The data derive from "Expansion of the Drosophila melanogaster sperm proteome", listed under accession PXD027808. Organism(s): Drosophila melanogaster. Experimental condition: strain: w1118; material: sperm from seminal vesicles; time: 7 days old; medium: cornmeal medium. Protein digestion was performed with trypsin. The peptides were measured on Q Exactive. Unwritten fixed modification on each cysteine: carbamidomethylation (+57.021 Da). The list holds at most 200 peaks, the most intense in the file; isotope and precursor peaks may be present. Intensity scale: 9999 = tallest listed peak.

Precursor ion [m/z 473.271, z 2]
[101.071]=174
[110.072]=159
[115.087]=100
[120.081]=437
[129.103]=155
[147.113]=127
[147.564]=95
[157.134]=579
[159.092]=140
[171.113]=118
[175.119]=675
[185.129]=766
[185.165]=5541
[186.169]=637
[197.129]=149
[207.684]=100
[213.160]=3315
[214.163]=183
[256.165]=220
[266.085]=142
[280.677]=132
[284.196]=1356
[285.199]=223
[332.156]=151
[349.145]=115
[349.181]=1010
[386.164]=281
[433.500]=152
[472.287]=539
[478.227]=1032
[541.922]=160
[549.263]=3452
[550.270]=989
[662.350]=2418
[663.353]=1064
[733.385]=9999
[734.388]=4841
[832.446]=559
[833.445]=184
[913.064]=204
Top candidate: LVALAESSR, secure, 99%
Modifications: none
Explained intensity: 92%
Backbone bonds with an ion: 7 of 8
From protein: Dynein heavy chain at 62B (Dhc62B, Q7KVA7)
Protein's organism: Drosophila melanogaster
Observed mass: 944.527 Da
Residues the ladder does not order: none
Ions assigned: y1+ = 175.119; y3+ = 349.181; y4+ = 478.227; y5+ = 549.263; y6+ = 662.350; y7+ = 733.385; y8+ = 832.446; b2+ = 213.160; b3+ = 284.196; y3-NH3+ = 332.156; a2+ = 185.165; AL-CO internal = 157.134; VA internal = 171.113; AL internal = 185.129; ALA internal = 256.165; a2+ isotope = 186.169; b2+ isotope = 214.163; b3+ isotope = 285.199; y5+ isotope = 550.270; y6+ isotope = 663.353; y7+ isotope = 734.388; y8+ isotope = 833.445